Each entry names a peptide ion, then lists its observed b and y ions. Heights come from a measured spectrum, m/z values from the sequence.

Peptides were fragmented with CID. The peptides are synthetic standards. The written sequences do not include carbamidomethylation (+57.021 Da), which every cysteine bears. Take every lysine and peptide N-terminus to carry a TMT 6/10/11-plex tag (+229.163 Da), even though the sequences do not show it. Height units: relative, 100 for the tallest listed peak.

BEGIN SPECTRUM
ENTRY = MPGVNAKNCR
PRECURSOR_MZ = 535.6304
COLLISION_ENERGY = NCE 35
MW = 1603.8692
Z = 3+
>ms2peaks
{622.84, 100} y9^2+;
{361.21, 20} b1;
{614.35, 15} b4;
{578.85, 13} b7^2+;
{715.89, 12} b9^2+;
{515.28, 10} b3;
{635.87, 10} b8^2+;
{403.73, 3} y4^2+;
{439.25, 3} y5^2+;
{496.27, 3} y6^2+;
{574.31, 3} y8^2+;
{728.40, 3} b5;
{175.12, 2} y1;
{335.15, 2} y2;
{449.19, 2} y3;
{545.80, 2} y7^2+;
{1090.60, 2} y7;
{458.26, 1} b2;
{991.53, 1} y6
END SPECTRUM

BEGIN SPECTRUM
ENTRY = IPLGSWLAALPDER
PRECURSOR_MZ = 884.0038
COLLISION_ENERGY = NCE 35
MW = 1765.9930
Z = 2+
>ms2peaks
{1424.75, 100} y13;
{343.25, 25} b1;
{1463.85, 23} b12;
{304.16, 18} y2;
{1251.77, 16} b10;
{1138.68, 12} b9;
{771.40, 9} y7;
{1214.62, 8} y11;
{516.24, 7} y4;
{700.36, 6} y6;
{996.61, 6} b7;
{1067.65, 6} b8;
{629.33, 5} y5;
{712.88, 5} y13^2+;
{697.44, 4} b5;
{1070.56, 4} y9;
{553.39, 3} b3;
{1157.59, 3} y10;
{1592.89, 3} b13;
{610.41, 2} b4;
{1327.70, 2} y12;
{440.31, 1} b2
END SPECTRUM

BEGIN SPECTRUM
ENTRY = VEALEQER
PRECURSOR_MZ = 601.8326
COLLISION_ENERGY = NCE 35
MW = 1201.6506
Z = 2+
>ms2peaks
{771.45, 100} b5;
{874.43, 61} y7;
{1028.55, 60} b7;
{432.22, 56} y3;
{642.40, 56} b4;
{745.38, 51} y6;
{458.28, 44} b2;
{529.32, 36} b3;
{899.50, 36} b6;
{329.24, 26} b1;
{674.35, 13} y5;
{175.12, 11} y1;
{561.26, 7} y4;
{304.16, 3} y2
END SPECTRUM

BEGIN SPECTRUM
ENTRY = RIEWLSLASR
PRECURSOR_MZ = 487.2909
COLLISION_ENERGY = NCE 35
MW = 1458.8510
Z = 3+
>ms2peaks
{314.70, 100} b3^2+;
{533.30, 100} y5;
{481.26, 78} y8^2+;
{599.86, 55} b8^2+;
{643.38, 49} b9^2+;
{564.34, 48} b7^2+;
{832.47, 34} y7;
{446.27, 27} y4;
{646.39, 27} y6;
{407.74, 26} b4^2+;
{333.19, 25} y3;
{464.28, 25} b5^2+;
{507.80, 19} b6^2+;
{175.12, 13} y1;
{499.36, 13} b2;
{628.40, 12} b3;
{193.64, 7} b1^2+;
{250.18, 7} b2^2+;
{262.15, 6} y2;
{386.27, 5} b1;
{814.48, 5} b4;
{961.51, 3} y8;
{1014.59, 3} b6;
{927.56, 2} b5;
{1074.59, 2} y9;
{267.16, 1} y5^2+;
{1127.68, 1} b7
END SPECTRUM

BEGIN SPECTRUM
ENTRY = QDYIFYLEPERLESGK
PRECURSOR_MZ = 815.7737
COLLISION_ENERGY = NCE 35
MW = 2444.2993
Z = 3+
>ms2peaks
{987.03, 100} y14^2+;
{1144.65, 69} y8;
{572.83, 55} y8^2+;
{1044.55, 39} y15^2+;
{473.26, 38} b2;
{1301.66, 29} b8;
{896.47, 23} b5;
{520.33, 22} y3;
{749.40, 22} b4;
{963.50, 22} b13^2+;
{848.96, 21} y12^2+;
{762.46, 19} y5;
{636.32, 18} b3;
{905.50, 17} y13^2+;
{1059.53, 17} b6;
{459.78, 13} y6^2+;
{649.37, 13} y4;
{842.43, 12} b11^2+;
{376.28, 11} y1;
{1172.62, 11} b7;
{1007.01, 10} b14^2+;
{637.35, 8} y9^2+;
{1035.52, 8} b15^2+;
{358.23, 7} b1;
{775.42, 7} y11^2+;
{433.30, 6} y2;
{693.89, 6} y10^2+;
{898.97, 5} b12^2+;
{1273.69, 4} y9;
{918.56, 3} y6;
{1386.78, 2} y10;
{1527.76, 2} b10;
{381.73, 1} y5^2+;
{524.30, 1} y7^2+;
{1549.84, 1} y11;
{1696.91, 1} y12
END SPECTRUM

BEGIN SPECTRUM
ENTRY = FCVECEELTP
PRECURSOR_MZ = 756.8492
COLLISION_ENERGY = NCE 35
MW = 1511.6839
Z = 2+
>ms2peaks
{1183.50, 100} b7;
{1296.58, 100} b8;
{1397.63, 67} b9;
{1054.45, 33} b6
END SPECTRUM

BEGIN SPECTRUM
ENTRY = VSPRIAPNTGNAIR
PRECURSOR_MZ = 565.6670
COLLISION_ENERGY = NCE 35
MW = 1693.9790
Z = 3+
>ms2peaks
{704.40, 100} b12^2+;
{669.42, 88} b4;
{760.94, 52} b13^2+;
{842.45, 51} y8;
{335.22, 27} b4^2+;
{683.88, 22} y13^2+;
{416.27, 18} b2;
{631.35, 18} y6;
{421.73, 16} y8^2+;
{530.30, 16} y5;
{175.12, 15} y1;
{427.28, 14} b6^2+;
{611.86, 14} b10^2+;
{913.48, 12} y9;
{640.37, 11} y12^2+;
{1026.57, 10} y10;
{329.24, 9} b1;
{745.40, 9} y7;
{359.24, 6} y3;
{391.76, 6} b5^2+;
{532.82, 6} b8^2+;
{237.15, 5} y4^2+;
{583.35, 5} b9^2+;
{457.25, 4} y9^2+;
{473.28, 4} y4;
{288.20, 2} y2;
{475.80, 2} b7^2+;
{853.55, 2} b6;
{591.84, 1} y11^2+
END SPECTRUM

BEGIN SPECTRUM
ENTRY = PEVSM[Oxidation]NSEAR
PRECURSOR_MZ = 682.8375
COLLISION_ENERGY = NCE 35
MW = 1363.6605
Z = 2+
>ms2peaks
{642.37, 100} b4;
{246.16, 79} y2;
{456.27, 75} b2;
{1119.52, 66} b8;
{555.33, 44} b3;
{909.41, 32} y8;
{810.34, 19} y7;
{1190.56, 16} b9;
{903.44, 12} b6;
{455.21, 11} y8^2+;
{789.40, 10} b5;
{1038.45, 9} y9;
{576.27, 7} y5;
{990.48, 6} b7;
{462.23, 5} y4;
{519.73, 5} y9^2+;
{375.20, 3} y3;
{723.31, 3} y6
END SPECTRUM

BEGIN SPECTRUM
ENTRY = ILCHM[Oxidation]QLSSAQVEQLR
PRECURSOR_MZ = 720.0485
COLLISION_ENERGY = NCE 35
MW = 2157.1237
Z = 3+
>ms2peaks
{514.76, 100} b6^2+;
{571.31, 91} b7^2+;
{1017.53, 91} y9;
{703.36, 61} y12^2+;
{693.86, 57} b10^2+;
{450.74, 52} b5^2+;
{614.82, 39} b8^2+;
{757.89, 39} b11^2+;
{772.43, 39} y6;
{930.50, 39} y8;
{992.51, 39} b15^2+;
{545.30, 35} y4;
{644.37, 35} y5;
{753.43, 35} b4;
{843.47, 35} y7;
{377.22, 30} b4^2+;
{1130.62, 30} y10;
{616.37, 26} b3;
{900.46, 26} b5;
{416.26, 22} y3;
{807.42, 22} b12^2+;
{871.94, 22} b13^2+;
{1258.68, 17} y11;
{343.25, 13} b1;
{658.34, 13} b9^2+;
{935.97, 13} b14^2+;
{456.34, 9} b2;
{565.81, 9} y10^2+;
{629.84, 9} y11^2+;
{771.89, 9} y13^2+;
{908.45, 9} y15^2+;
{465.75, 4} y8^2+
END SPECTRUM

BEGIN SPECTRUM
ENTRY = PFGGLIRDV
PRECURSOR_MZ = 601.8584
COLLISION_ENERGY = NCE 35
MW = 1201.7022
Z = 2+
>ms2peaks
{543.32, 100} b8^2+;
{485.81, 43} b7^2+;
{701.42, 27} b5;
{814.50, 21} b6;
{588.33, 17} b4;
{729.43, 12} y7;
{474.29, 8} b2;
{531.31, 6} b3;
{502.30, 5} y4;
{876.49, 5} y8;
{672.40, 4} y6;
{615.38, 3} y5;
{233.11, 2} y2;
{389.21, 2} y3
END SPECTRUM

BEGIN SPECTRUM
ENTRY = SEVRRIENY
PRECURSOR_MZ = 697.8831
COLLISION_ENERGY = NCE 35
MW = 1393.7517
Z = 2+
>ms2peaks
{607.35, 100} b8^2+;
{550.32, 37} b7^2+;
{446.24, 18} b2;
{949.52, 13} y7;
{429.26, 7} b5^2+;
{485.80, 7} b6^2+;
{475.26, 5} y7^2+;
{545.31, 4} b3;
{317.20, 2} b1;
{539.79, 2} y8^2+;
{857.52, 2} b5;
{296.12, 1} y2;
{351.21, 1} b4^2+;
{538.25, 1} y4;
{701.41, 1} b4
END SPECTRUM

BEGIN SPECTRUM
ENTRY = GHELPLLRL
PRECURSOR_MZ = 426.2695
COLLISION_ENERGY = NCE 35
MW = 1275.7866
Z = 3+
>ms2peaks
{333.69, 100} b4^2+;
{611.42, 86} y5;
{306.22, 84} y5^2+;
{277.15, 48} b3^2+;
{666.38, 31} b4;
{553.29, 24} b3;
{401.29, 9} y3;
{382.22, 7} b5^2+;
{514.37, 7} y4;
{212.63, 4} b2^2+;
{362.76, 4} y6^2+;
{724.51, 2} y6;
{287.19, 1} b1;
{288.20, 1} y2;
{438.76, 1} b6^2+
END SPECTRUM